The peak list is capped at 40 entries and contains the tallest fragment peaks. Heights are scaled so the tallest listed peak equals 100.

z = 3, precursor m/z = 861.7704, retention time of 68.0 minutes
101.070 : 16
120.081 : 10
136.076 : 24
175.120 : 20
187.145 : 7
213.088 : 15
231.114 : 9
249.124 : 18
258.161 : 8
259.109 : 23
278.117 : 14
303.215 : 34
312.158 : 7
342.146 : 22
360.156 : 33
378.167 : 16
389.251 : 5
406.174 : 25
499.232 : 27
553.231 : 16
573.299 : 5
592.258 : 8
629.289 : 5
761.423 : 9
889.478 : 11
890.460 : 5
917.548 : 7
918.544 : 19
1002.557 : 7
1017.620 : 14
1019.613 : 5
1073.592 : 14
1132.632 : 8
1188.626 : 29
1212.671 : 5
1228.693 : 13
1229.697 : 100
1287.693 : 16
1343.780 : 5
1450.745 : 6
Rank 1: NYQWVIGTGNYVDAIQTEIDKR
Chance of being right: 0.99
Molecular formula: C115H175N31O37
Bond coverage: 13 of 21
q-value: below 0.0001
Residues the ladder does not order: N1-Y2, V5-I6, G7-N10, T17-D20
Explained peaks:
101.070 : 16 (imm. Q)
120.081 : 10 (unassigned)
136.076 : 24 (imm. Y)
175.120 : 20 (y1)
187.145 : 7 (unassigned)
213.088 : 15 (unassigned)
231.114 : 9 (unassigned)
249.124 : 18 (unassigned)
258.161 : 8 (unassigned)
259.109 : 23 (unassigned)
278.117 : 14 (b2)
303.215 : 34 (y2)
312.158 : 7 (unassigned)
342.146 : 22 (unassigned)
360.156 : 33 (unassigned)
378.167 : 16 (internal YVD)
389.251 : 5 (unassigned)
406.174 : 25 (b3)
499.232 : 27 (unassigned)
553.231 : 16 (unassigned)
573.299 : 5 (unassigned)
592.258 : 8 (b4)
629.289 : 5 (unassigned)
761.423 : 9 (y6)
889.478 : 11 (y7)
890.460 : 5 (y16++)
917.548 : 7 (unassigned)
918.544 : 19 (unassigned)
1002.557 : 7 (y8)
1017.620 : 14 (unassigned)
1019.613 : 5 (unassigned)
1073.592 : 14 (y9)
1132.632 : 8 (unassigned)
1188.626 : 29 (y10)
1212.671 : 5 (unassigned)
1228.693 : 13 (unassigned)
1229.697 : 100 (unassigned)
1287.693 : 16 (y11)
1343.780 : 5 (unassigned)
1450.745 : 6 (y12)

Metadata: Sample conditions: material: cell pellet. The protease used was trypsin. The mass spectrometer used for acquisition was Q Exactive.